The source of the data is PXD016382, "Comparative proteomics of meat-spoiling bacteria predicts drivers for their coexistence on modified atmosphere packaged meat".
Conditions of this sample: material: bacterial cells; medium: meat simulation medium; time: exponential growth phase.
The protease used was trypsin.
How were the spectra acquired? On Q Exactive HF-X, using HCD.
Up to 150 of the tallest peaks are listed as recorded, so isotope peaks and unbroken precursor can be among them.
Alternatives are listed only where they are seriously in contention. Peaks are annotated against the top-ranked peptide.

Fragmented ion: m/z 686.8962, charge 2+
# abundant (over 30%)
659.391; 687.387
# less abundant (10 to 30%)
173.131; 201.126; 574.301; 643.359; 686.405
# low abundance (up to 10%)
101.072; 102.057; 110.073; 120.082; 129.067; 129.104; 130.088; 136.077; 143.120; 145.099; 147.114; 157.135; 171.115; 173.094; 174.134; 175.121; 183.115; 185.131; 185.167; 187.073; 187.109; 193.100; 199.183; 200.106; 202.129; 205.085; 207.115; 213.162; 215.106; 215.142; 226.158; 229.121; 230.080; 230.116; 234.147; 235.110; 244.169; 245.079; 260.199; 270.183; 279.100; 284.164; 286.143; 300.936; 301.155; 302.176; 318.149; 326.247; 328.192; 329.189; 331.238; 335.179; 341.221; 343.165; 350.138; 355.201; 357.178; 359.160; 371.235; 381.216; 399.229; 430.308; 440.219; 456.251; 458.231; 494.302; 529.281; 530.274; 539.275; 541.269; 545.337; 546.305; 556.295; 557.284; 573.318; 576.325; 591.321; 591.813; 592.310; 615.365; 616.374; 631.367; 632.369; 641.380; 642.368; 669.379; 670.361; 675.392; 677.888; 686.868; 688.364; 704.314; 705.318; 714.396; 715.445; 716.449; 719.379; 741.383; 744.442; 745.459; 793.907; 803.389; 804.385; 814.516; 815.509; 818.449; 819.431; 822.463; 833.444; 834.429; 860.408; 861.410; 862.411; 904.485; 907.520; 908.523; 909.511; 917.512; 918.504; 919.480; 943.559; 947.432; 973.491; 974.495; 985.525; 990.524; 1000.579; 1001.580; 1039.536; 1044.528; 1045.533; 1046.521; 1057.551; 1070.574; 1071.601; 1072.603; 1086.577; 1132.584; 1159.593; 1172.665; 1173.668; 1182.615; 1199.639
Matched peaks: {"173.131": "a2", "201.126": "b2", "1000.579": "y10", "1172.665": "y12", "715.445": "y7", "129.104": "y1-H2O", "814.516": "y8", "147.114": "y1", "286.143": "internal-GEV", "328.192": "internal-EVV", "399.229": "internal-EVVA", "1001.580": "y10 13C", "302.176": "b3", "1173.668": "y12 13C", "284.164": "b3-H2O", "355.201": "b4-H2O", "331.238": "y3", "943.559": "y9", "359.160": "internal-TAGE", "430.308": "y4", "130.088": "y1-NH3", "102.057": "imm E", "716.449": "y7 13C", "545.337": "y5", "677.888": "prec-H2O++", "260.199": "y2", "270.183": "internal-VVA", "357.178": "internal-AGEV", "230.116": "internal-TAG", "329.189": "internal-VTAG", "174.134": "a2 13C", "541.269": "b6-H2O", "183.115": "b2-H2O", "202.129": "b2 13C"}
Candidate peptides: {"TVTAGEVVADVAIK": "99%"}
Calculated monoisotopic mass: 1371.7609 Da; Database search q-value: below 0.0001; Measured neutral mass: 1371.778 Da
Probable co-eluting peptide: TAQYYLHLFSK [z=2] - b2 173.094, y2 234.147, b3 301.155, y3 381.216, y4 494.302, y5 631.367, y7 907.520, y8 1070.574